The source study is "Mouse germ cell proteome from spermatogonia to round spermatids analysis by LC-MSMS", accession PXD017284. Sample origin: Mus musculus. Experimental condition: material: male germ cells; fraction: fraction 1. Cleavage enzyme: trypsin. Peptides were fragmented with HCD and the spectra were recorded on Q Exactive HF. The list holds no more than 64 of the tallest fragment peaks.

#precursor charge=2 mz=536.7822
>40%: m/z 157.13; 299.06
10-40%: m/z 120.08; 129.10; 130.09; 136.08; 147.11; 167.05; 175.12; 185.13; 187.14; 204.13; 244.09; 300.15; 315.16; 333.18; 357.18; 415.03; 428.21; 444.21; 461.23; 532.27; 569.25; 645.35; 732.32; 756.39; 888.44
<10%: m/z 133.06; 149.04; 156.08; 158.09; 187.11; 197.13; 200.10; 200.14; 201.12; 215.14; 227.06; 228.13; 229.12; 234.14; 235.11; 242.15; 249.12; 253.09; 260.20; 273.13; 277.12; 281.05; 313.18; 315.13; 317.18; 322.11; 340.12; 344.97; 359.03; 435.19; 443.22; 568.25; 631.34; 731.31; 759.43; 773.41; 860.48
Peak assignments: 129.10 is y1-H2O; 130.09 is y1-NH3; 147.11 is y1; 157.13 is a2; 185.13 is b2; 187.11 is y2-NH3; 200.10 is int AQ; 201.12 is int LD-CO; 204.13 is y2; 229.12 is int LD; 242.15 is int QL; 244.09 is int DQ; 300.15 is b3; 313.18 is int QLA; 315.13 is int QEG; 315.16 is y3-H2O; 333.18 is y3; 357.18 is int LDQ; 428.21 is b4; 443.22 is y4-H2O; 444.21 is y4-NH3; 461.23 is y4; 532.27 is y5; 645.35 is y6; 756.39 is y7-NH3; 773.41 is y7; 888.44 is y8
Putative IDs:
1. ALDQLAQEGK | 0.99
Theoretical neutral mass: 1071.5560 Da; Precursor mass error: -5.8 ppm; Matched intensity: 60%; Backbone bonds with an ion: 8 of 9; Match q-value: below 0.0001; Species: Mus musculus; Order not shown by the fragments: A1-L2